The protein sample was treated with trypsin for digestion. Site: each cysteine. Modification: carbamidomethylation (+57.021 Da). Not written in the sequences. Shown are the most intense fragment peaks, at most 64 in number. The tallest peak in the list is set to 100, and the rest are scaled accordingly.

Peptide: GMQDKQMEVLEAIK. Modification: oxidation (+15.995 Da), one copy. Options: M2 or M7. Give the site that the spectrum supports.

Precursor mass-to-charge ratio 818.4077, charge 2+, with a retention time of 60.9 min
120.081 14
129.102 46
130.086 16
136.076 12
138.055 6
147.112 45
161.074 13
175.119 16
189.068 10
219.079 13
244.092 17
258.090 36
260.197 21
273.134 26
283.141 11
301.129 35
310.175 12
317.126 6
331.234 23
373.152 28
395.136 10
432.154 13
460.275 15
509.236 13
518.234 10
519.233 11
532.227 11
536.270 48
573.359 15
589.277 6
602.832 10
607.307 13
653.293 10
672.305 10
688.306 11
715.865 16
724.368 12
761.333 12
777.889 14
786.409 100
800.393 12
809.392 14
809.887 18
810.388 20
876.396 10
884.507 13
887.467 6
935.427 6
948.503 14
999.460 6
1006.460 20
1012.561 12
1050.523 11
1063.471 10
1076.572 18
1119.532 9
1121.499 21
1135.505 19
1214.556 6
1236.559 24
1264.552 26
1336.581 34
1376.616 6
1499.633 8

The modification is placed on M7, which gives GMQDKQM(+15.99)EVLEAIK. Take b4 at 432.154, y8 at 948.503 and y9 at 1076.572: this evidence fits M7 and not M2.

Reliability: 0.99
Fragment ions: 129.102 y1-18 | 130.086 y1-17 | 147.112 y1 | 161.074 a2 | 189.068 b2 | 260.197 y2 | 317.126 b3 | 331.234 y3 | 432.154 b4 | 460.275 y4 | 532.227 b9^2 | 573.359 y5 | 602.832 y10^2 | 653.293 b11^2 | 688.306 b6 | 715.865 y12-17^2 | 724.368 y12^2 | 786.409 parent-64^2 | 809.392 parent-18^2 | 809.887 parent-17^2 | 810.388 parent-17^2 isotope | 884.507 y8-64 | 948.503 y8 | 999.460 b9-64 | 1012.561 y9-64 | 1076.572 y9 | 1376.616 b12